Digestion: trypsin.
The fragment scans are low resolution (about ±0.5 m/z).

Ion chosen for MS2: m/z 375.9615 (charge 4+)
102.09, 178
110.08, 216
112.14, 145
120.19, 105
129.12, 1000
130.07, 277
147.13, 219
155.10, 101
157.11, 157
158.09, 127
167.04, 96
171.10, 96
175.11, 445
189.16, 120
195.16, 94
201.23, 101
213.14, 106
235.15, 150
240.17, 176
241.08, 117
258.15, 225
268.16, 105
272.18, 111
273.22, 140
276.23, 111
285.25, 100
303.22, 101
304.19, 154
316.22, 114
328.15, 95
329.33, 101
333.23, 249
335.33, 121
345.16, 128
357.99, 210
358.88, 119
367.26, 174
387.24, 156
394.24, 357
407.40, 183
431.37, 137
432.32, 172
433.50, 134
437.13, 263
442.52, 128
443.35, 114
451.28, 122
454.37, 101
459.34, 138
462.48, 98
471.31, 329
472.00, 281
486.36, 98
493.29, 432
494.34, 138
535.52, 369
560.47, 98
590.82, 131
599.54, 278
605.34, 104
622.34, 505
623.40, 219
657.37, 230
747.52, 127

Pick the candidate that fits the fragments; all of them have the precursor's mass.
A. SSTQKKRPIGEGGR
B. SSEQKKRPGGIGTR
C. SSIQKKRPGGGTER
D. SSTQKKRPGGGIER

Answer: B
Ion matches (b and y): 5 for A, 17 for B, 8 for C and 7 for D.

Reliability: confident
Labelled peaks: y1 or b2 175.11, y10^2 535.52, y9^2 or b8^2 471.31, y11^2 599.54, y3 333.23, y7 657.37, y2-18 258.15, a2 147.13, y8^2 407.40, b2-18 or y1-18 157.11, b3 304.19, y3-17 316.22, y2 276.23, y7^2 329.33